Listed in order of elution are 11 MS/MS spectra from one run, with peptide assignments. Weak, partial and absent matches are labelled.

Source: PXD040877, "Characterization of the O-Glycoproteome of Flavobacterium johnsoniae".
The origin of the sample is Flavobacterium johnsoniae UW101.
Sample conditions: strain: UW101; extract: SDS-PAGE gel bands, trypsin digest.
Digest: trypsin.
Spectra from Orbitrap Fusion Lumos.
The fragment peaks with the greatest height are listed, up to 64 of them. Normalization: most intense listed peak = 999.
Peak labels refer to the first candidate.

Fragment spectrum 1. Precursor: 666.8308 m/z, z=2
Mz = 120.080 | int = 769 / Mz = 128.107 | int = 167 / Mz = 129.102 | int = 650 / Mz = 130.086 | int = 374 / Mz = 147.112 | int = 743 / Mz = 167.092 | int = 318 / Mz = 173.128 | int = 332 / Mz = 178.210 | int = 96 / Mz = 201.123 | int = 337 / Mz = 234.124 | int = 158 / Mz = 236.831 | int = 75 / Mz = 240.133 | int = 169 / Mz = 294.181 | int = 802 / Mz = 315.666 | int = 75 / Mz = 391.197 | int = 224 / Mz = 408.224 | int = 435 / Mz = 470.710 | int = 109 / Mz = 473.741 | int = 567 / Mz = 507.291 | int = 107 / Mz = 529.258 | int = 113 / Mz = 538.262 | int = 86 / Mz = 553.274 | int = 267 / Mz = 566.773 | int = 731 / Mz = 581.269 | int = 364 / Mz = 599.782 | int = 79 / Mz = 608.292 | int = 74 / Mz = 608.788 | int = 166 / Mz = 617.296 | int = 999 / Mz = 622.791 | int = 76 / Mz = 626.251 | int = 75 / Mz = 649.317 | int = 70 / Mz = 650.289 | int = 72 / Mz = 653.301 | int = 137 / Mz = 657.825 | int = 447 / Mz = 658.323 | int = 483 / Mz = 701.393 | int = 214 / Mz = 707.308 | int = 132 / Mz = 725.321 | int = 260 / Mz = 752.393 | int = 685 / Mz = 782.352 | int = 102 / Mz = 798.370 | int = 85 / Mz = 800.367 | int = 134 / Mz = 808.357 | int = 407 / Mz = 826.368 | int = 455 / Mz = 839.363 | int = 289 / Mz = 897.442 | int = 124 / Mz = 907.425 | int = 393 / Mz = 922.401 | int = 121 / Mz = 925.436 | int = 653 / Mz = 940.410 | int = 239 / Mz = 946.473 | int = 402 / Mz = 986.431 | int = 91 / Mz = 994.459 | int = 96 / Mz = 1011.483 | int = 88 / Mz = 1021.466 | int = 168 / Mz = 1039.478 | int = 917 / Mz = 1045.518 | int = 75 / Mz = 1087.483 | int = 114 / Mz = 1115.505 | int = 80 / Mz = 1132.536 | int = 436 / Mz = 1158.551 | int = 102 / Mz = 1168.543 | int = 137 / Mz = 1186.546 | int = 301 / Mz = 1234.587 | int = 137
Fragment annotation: y1 = 147.112; y2 = 294.181; y3 = 408.224; y4 = 507.291; y7 = 752.393; y8 = 946.473; y8++ = 473.741; y9++ = 538.262; y10 = 1132.536; y10++ = 566.773; y11++ = 617.296; b2 = 201.123; b5 = 581.269; b7 = 725.321; b8 = 826.368; b9 = 925.436; b10 = 1039.478; b11 = 1186.546; y1-H2O = 129.102; y1-NH3 = 130.086; y3-NH3 = 391.197; y9-H2O++ = 529.258; y10-NH3 = 1115.505; y11-H2O++ = 608.292; y11-NH3++ = 608.788; b3-H2O = 240.133; b6-H2O = 650.289; b7-H2O = 707.308; b8-H2O = 808.357; b9-H2O = 907.425; b10-H2O = 1021.466; b11-H2O = 1168.543; a2 = 173.128; a5 = 553.274; a8 = 798.370; a9 = 897.442; a10 = 1011.483; a11 = 1158.551; prec-H2O++ = 657.825; prec-NH3++ = 658.323; imm(F) = 120.080
Interpretation: VTGEH(+57.02)SGTVNFK
Confidence: 75%
Runners-up: none in contention

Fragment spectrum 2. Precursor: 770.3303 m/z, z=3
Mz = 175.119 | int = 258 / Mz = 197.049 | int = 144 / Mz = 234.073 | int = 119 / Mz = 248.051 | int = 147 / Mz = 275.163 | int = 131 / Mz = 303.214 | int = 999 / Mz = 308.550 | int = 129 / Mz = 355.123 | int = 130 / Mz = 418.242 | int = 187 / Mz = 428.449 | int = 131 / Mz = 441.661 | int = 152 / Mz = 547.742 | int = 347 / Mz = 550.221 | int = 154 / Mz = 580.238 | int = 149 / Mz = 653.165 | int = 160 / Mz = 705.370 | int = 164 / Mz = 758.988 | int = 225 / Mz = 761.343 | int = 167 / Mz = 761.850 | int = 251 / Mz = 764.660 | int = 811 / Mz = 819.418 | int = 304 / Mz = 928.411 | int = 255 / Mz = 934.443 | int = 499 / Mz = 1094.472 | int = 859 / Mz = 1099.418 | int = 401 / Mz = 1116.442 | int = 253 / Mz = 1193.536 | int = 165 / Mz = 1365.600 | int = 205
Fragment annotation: y1 = 175.119; y2 = 303.214; y3 = 418.242; y5 = 705.370; y6 = 819.418; y7 = 934.443; y8 = 1094.472; y8++ = 547.742; y9 = 1193.536; y11 = 1365.600; y13++ = 761.343; b11 = 1116.442; b3-H2O = 355.123; b11-NH3 = 1099.418; b11-NH3++ = 550.221; prec-NH3+++ = 764.660; y13++ isotope = 761.850
Interpretation: QEDKDGDGVGDVC(+57.02)DNC(+71.04)IDKR
Confidence: 70%
Runners-up: none in contention

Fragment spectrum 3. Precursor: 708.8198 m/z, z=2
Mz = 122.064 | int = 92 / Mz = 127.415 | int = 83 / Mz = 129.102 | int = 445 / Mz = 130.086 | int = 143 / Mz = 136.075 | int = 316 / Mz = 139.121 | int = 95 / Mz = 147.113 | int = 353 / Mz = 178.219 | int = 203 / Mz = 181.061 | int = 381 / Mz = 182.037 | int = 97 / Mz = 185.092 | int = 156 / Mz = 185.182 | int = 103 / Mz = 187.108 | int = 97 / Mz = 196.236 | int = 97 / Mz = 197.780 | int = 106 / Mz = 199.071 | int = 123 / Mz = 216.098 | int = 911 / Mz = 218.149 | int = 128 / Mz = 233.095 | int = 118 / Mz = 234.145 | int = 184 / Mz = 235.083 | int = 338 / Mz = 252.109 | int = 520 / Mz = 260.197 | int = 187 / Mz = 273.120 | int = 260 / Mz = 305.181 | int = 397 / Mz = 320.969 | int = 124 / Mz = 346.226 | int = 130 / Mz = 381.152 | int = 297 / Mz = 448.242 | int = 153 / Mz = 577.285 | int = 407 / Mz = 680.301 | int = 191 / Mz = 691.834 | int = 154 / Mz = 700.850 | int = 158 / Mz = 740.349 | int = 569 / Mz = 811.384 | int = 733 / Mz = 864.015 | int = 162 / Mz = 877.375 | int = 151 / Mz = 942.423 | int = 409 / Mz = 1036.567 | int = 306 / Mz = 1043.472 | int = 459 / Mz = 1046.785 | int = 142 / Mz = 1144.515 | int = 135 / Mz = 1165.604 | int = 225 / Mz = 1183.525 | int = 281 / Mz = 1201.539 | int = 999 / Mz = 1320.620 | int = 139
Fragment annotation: y1 = 147.113; y2 = 218.149; y3 = 305.181; y4 = 448.242; y5 = 577.285; y6 = 740.349; y7 = 811.384; y8 = 942.423; y9 = 1043.472; y10 = 1144.515; y11 = 1201.539; b2 = 216.098; b3 = 273.120; y1-H2O = 129.102; y1-NH3 = 130.086; y11-H2O = 1183.525; b2-NH3 = 199.071; internal TM = 233.095; imm(Y) = 136.075
Interpretation: SQGTTMAYEE(+14.02)SAK
Confidence: 85%
Runners-up: none in contention
Bond coverage: 11 of 12
Order not shown by the fragments: S1-Q2

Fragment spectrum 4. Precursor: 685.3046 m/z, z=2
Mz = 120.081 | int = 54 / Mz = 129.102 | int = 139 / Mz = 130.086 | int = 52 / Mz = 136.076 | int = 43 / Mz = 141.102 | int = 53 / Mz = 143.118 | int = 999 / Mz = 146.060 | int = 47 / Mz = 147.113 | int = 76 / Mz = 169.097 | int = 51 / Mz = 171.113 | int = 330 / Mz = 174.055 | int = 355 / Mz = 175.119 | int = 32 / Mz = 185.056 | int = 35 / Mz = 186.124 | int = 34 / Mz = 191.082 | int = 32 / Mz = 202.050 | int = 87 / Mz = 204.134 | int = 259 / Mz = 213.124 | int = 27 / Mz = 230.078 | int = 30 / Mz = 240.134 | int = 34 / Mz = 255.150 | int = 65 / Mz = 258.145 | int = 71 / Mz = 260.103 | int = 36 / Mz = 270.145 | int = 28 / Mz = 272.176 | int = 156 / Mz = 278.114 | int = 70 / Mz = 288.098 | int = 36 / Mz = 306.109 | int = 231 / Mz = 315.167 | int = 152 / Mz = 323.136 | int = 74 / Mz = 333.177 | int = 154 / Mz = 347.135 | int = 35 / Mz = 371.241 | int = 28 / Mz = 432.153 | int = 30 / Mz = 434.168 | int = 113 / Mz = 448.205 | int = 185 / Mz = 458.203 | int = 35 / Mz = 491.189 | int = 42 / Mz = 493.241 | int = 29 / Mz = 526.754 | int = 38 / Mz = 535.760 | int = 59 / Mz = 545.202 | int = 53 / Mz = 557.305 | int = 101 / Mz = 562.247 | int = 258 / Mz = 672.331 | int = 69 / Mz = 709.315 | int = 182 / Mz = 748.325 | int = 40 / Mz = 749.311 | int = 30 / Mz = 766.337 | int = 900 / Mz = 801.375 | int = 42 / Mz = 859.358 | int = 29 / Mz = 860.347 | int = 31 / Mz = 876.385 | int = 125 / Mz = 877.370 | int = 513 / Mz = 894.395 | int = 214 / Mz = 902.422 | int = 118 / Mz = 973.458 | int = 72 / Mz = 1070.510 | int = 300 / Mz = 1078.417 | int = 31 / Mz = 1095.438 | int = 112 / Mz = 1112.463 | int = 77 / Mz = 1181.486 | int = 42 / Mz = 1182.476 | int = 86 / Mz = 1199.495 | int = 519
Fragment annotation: y1 = 147.113; y2 = 204.134; y3 = 333.177; y4 = 448.205; y5 = 562.247; y6 = 709.315; y7 = 766.337; y8 = 894.395; y9 = 1112.463; y10 = 1199.495; b2 = 171.113; b3 = 258.145; y1-H2O = 129.102; y1-NH3 = 130.086; y2-H2O = 186.124; y3-H2O = 315.167; y7-H2O = 748.325; y7-NH3 = 749.311; y8-H2O = 876.385; y8-NH3 = 877.370; y9-NH3 = 1095.438; y10-H2O = 1181.486; y10-NH3 = 1182.476; b3-H2O = 240.134; b4-H2O = 458.203; a2 = 143.118; internal ND = 230.078; internal SW(+31.99)-CO = 278.114; internal SW(+31.99)-H2O = 288.098; internal SW(+31.99) = 306.109; internal W(+31.99)Q = 347.135; internal SW(+31.99)Q = 434.168; internal SW(+31.99)QG = 491.189; imm(F) = 120.081
Interpretation: GISW(+31.99)QGFNDEGK
Confidence: 90%
Runners-up: none in contention
Bond coverage: 10 of 11
Order not shown by the fragments: G1-I2

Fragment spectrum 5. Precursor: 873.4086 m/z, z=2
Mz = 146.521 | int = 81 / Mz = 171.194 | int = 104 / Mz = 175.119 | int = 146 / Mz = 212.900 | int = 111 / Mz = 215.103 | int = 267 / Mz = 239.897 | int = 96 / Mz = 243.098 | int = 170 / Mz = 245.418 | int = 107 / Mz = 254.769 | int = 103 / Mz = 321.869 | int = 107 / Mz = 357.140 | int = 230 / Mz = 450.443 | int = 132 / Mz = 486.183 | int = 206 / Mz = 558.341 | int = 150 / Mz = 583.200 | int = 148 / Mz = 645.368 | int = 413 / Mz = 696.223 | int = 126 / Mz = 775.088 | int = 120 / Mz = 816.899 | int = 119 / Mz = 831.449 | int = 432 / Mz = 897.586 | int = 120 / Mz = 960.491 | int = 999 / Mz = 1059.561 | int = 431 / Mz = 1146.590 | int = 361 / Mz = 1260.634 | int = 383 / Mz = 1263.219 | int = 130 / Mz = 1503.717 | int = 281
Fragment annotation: y1 = 175.119; y5 = 558.341; y6 = 645.368; y7 = 831.449; y8 = 960.491; y9 = 1059.561; y10 = 1146.590; y11 = 1260.634; y13 = 1503.717; b2 = 243.098; b3 = 357.140; b4 = 486.183; b5-NH3 = 583.200; a2 = 215.103
Interpretation: (+26.02)-SENENSVEWSNGIVR
Confidence: 70%
Runners-up: none in contention

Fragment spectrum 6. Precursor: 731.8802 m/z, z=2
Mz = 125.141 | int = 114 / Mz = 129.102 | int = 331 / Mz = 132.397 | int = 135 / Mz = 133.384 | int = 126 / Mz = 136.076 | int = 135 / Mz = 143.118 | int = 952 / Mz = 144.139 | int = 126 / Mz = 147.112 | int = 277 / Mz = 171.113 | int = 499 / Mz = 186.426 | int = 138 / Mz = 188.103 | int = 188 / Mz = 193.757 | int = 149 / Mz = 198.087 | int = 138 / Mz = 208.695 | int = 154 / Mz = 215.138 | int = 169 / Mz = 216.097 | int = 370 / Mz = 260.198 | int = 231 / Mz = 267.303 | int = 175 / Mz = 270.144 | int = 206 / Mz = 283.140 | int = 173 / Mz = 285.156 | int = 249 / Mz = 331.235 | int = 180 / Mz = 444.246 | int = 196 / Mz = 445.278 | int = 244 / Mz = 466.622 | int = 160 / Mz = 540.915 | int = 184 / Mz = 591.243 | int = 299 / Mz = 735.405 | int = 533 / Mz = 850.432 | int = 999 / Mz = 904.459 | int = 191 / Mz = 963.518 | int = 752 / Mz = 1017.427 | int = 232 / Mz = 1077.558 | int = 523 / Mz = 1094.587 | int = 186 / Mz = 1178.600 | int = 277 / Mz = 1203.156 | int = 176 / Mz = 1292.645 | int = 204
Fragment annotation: y1 = 147.112; y2 = 260.198; y3 = 331.235; y4 = 445.278; y6 = 735.405; y7 = 850.432; y8 = 963.518; y9 = 1077.558; y10 = 1178.600; y11 = 1292.645; b2 = 171.113; b3 = 285.156; y1-H2O = 129.102; a2 = 143.118; internal NT-CO = 188.103; internal NT-H2O = 198.087; internal NT = 216.097
Interpretation: AVNTNLDFE(+14.02)NAIK
Confidence: 90%
Runners-up: none in contention
Bond coverage: 10 of 12
Order not shown by the fragments: A1-V2, F8-E9

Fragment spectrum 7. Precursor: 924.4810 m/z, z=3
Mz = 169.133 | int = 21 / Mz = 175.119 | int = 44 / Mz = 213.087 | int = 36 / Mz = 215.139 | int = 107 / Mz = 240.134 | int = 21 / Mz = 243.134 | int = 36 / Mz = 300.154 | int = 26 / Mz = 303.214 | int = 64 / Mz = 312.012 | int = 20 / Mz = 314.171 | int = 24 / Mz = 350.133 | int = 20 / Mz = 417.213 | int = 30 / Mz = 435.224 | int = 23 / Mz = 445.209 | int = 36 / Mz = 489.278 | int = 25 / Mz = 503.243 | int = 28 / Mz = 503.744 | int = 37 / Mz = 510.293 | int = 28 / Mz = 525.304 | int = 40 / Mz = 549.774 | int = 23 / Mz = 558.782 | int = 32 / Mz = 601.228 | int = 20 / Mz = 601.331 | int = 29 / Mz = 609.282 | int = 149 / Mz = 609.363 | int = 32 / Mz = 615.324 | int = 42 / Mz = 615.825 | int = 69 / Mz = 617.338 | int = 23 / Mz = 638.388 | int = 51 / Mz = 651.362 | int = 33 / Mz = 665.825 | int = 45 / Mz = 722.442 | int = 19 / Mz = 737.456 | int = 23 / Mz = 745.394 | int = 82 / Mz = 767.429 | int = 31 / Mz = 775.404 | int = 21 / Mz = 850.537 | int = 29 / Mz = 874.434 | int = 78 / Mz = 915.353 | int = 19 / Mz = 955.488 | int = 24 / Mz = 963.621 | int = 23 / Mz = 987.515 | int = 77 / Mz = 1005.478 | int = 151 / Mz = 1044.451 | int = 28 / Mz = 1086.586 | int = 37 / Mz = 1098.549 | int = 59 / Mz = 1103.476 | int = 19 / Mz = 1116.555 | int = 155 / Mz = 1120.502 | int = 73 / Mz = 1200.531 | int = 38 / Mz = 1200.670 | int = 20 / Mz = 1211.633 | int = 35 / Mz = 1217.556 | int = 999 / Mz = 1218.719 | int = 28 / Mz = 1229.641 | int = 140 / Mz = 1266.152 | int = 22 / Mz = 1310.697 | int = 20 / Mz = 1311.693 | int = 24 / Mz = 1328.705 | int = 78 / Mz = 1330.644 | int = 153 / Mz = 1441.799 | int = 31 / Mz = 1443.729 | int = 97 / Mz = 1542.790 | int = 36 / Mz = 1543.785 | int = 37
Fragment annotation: y1 = 175.119; y2 = 303.214; y4 = 489.278; y5 = 617.338; y6 = 745.394; y7 = 874.434; y8 = 1005.478; y8++ = 503.243; y9 = 1120.502; y10 = 1217.556; y10++ = 609.282; y11 = 1330.644; y11++ = 665.825; y12 = 1443.729; y13 = 1542.790; b2 = 243.134; b3 = 300.154; b9 = 987.515; b10 = 1116.555; b10++ = 558.782; b11 = 1229.641; b11++ = 615.324; b12 = 1328.705; b13 = 1441.799; y9-NH3 = 1103.476; y10-NH3 = 1200.531; b4-H2O = 445.209; b10-H2O = 1098.549; b10-H2O++ = 549.774; b11-H2O = 1211.633; b12-H2O = 1310.697; b12-NH3 = 1311.693; a2 = 215.139; internal PD = 213.087; internal YE(+14.02)K-H2O = 417.213; internal YE(+14.02)K = 435.224; internal PDMEQ = 601.228; y13 isotope = 1543.785
Interpretation: EIGYE(+14.02)KPVGELVLLPDMEQQGEKR
Confidence: 50%
Runners-up: EIGYEKPVGE(+14.02)LVLLPDMEQQGEKR, 35%
Same sequence; the site is what is uncertain.

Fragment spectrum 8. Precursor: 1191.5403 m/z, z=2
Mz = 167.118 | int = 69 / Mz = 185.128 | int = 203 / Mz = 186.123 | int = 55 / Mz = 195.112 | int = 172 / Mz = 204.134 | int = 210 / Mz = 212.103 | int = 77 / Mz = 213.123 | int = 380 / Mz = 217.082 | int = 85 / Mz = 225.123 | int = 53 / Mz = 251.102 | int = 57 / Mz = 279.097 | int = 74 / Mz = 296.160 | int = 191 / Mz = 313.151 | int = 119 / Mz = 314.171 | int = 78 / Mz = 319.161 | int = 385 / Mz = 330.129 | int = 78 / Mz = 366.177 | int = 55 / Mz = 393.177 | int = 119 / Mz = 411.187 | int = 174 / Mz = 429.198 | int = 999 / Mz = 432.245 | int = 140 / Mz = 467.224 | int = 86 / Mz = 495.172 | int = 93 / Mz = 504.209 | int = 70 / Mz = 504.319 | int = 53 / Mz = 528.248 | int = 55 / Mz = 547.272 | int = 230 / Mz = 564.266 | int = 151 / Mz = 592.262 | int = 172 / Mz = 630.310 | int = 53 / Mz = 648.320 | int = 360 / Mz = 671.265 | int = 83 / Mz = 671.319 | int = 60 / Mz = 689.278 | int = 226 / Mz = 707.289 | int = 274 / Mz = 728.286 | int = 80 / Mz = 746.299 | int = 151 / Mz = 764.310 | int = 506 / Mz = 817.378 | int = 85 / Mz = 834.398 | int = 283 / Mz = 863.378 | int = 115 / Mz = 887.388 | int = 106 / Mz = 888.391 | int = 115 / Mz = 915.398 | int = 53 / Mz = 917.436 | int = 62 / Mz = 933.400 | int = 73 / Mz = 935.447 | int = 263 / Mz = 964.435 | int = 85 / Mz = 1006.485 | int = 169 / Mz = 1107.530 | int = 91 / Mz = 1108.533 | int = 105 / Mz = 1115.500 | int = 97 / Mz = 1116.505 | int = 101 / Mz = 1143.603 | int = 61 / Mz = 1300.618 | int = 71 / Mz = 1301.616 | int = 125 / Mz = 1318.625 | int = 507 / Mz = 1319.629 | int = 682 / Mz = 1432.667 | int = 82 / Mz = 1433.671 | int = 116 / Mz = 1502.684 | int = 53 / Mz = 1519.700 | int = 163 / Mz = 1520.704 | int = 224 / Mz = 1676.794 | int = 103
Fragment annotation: y2 = 204.134; y3 = 319.161; y4 = 432.245; y5 = 547.272; y6 = 648.320; y7 = 834.398; y8 = 935.447; y9 = 1006.485; y10 = 1107.530; y12 = 1318.625; y13 = 1432.667; y14 = 1519.700; b2 = 213.123; b3 = 314.171; b4 = 429.198; b5 = 592.262; b6 = 707.289; b7 = 764.310; b8 = 863.378; y2-H2O = 186.123; y6-H2O = 630.310; y7-NH3 = 817.378; y8-H2O = 917.436; y12-H2O = 1300.618; y14-NH3 = 1502.684; b2-H2O = 195.112; b3-H2O = 296.160; b4-H2O = 411.187; b6-H2O = 689.278; b7-H2O = 746.299; a2 = 185.128; a5 = 564.266; internal NP = 212.103; internal TD = 217.082; internal DY-CO = 251.102; internal DY = 279.097; internal PNT = 313.151; internal TDYD = 495.172; internal TWTD = 504.209; internal PNTATW = 671.319; y10 isotope = 1108.533; y12 isotope = 1319.629; y13 isotope = 1433.671; y14 isotope = 1520.704
Interpretation: (+26.02)-VSTDYDGVSNPNTATWTDIDGK
Confidence: 90%
Runners-up: none in contention
Bond coverage: 18 of 21
Order not shown by the fragments: V1-S2, P11-N12, G21-K22

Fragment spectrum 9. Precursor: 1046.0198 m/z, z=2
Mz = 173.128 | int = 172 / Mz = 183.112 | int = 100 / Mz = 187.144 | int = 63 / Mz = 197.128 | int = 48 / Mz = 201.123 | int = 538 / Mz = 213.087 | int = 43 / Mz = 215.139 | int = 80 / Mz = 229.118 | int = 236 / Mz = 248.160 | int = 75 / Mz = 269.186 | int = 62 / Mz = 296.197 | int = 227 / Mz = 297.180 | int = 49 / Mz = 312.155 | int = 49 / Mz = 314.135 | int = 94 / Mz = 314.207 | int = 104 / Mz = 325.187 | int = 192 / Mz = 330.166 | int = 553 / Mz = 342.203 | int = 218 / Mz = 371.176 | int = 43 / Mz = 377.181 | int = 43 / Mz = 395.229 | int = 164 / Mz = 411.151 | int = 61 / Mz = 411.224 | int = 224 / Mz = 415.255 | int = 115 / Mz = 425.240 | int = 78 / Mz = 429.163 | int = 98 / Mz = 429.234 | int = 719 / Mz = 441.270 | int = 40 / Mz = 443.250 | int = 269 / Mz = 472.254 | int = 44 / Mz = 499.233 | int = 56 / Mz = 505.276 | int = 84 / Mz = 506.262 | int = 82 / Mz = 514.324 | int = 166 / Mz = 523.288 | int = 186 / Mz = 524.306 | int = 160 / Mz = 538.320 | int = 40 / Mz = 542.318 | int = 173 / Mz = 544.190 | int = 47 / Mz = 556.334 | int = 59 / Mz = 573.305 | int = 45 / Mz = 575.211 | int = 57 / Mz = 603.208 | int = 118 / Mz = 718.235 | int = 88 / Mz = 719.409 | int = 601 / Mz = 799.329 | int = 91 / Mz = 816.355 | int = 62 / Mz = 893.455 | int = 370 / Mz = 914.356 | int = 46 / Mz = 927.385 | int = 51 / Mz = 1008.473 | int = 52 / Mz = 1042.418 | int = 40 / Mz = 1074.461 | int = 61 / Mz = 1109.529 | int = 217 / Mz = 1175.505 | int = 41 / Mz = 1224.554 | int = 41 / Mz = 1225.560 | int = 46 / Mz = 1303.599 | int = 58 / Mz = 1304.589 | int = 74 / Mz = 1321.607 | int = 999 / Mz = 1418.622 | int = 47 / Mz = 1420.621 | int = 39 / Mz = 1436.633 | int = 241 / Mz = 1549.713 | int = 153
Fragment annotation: y2 = 248.160; y3 = 395.229; y4 = 523.288; y6 = 719.409; y7 = 893.455; y8 = 1008.473; y9 = 1109.529; y10 = 1224.554; y11 = 1321.607; y12 = 1436.633; y13 = 1549.713; b2 = 201.123; b3 = 314.207; b4 = 429.234; b5 = 542.318; y4-H2O = 505.276; y4-NH3 = 506.262; y11-H2O = 1303.599; y11-NH3 = 1304.589; y12-H2O = 1418.622; b2-H2O = 183.112; b3-H2O = 296.197; b4-H2O = 411.224; b5-H2O = 524.306; a2 = 173.128; a5 = 514.324; internal TL-CO = 187.144; internal PV = 197.128; internal DP = 213.087; internal TL = 215.139; internal LD = 229.118; internal TLD-H2O = 312.155; internal PDT = 314.135; internal PVQ = 325.187; internal TLD = 330.166; internal LDI = 342.203; internal C(+71.04)PV = 371.176; internal QFT = 377.181; internal DPDT = 429.163; internal TLDI = 443.250; internal PVQF = 472.254; internal C(+71.04)PVQ = 499.233; internal PVQFT = 573.305; internal PDTDC(+71.04) = 603.208; y10 isotope = 1225.560
Interpretation: VTLDIIDPDTDC(+71.04)PVQFTK
Confidence: 90%
Runners-up: none in contention
Bond coverage: 14 of 17
Order not shown by the fragments: V1-T2, P13-V14, T17-K18

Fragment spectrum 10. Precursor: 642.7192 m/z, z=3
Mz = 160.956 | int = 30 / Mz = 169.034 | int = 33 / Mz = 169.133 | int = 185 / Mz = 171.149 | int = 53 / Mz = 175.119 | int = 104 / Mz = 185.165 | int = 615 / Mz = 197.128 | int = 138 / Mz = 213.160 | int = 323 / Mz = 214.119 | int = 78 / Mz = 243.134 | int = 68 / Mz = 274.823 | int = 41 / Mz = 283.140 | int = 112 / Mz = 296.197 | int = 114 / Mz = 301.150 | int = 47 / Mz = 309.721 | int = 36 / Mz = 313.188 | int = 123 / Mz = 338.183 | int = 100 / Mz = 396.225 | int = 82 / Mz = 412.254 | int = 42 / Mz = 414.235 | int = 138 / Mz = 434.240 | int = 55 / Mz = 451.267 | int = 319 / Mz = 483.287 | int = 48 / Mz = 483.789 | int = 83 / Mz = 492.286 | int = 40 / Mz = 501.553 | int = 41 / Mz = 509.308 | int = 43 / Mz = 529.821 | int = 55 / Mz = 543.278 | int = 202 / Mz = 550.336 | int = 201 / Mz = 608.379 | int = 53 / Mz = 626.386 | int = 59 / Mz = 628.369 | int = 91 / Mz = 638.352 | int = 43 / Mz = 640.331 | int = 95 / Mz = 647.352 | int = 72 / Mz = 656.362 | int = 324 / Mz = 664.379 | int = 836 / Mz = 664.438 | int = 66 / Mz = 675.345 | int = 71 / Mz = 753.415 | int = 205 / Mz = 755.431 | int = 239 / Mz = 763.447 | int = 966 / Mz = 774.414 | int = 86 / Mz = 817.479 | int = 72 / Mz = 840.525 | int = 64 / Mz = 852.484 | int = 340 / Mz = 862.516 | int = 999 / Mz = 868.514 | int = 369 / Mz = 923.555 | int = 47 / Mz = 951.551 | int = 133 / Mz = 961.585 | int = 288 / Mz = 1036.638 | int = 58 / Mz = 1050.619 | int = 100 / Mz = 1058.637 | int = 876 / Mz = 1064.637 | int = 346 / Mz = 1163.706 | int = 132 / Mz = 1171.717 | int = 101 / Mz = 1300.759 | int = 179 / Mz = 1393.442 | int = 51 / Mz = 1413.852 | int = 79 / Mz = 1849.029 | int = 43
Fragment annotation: y1 = 175.119; y2 = 338.183; y3 = 451.267; y4 = 550.336; y5 = 664.379; y6 = 763.447; y7 = 862.516; y8 = 961.585; y9 = 1058.637; y9++ = 529.821; y10 = 1171.717; y11 = 1300.759; y12 = 1413.852; b2 = 213.160; b6 = 626.386; b7 = 755.431; b8 = 868.514; b9++ = 483.287; b10 = 1064.637; b11 = 1163.706; y3-NH3 = 434.240; y5-NH3 = 647.352; b6-H2O = 608.379; a2 = 185.165; a8 = 840.525; a10 = 1036.638; internal PV-CO = 169.133; internal PV = 197.128; internal VN = 214.119; internal IE = 243.134; internal PVV = 296.197; internal N(+0.98)GK = 301.150; internal VVN = 313.188; internal VVVN = 412.254; internal N(+0.98)GKI = 414.235; internal PVVVN = 509.308
Interpretation: LVN(+0.98)GKIEIPVVVNVLYR
Confidence: 95%
Runners-up: none in contention
Bond coverage: 13 of 16
Order not shown by the fragments: L1-V2, N3-K5

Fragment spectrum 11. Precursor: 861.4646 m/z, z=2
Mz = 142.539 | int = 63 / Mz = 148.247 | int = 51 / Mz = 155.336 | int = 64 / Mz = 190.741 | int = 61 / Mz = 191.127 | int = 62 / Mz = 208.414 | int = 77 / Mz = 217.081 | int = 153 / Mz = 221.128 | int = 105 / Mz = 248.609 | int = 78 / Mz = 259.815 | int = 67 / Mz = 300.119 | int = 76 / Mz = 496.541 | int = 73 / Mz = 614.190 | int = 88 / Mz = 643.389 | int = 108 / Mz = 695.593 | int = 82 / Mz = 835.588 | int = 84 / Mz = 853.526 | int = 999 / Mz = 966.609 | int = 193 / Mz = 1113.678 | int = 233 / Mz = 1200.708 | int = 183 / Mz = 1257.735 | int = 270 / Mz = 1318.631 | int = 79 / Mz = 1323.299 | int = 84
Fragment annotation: y5 = 643.389; y7 = 853.526; y8 = 966.609; y9 = 1113.678; y10 = 1200.708; y11 = 1257.735; b2 = 217.081; b3-H2O = 300.119
Interpretation: TDTFGSFLPIIQNLR
Confidence: 99%
Runners-up: none in contention
Bond coverage: 7 of 14
Order not shown by the fragments: T1-D2, T3-F4, P9-I10, I11-R15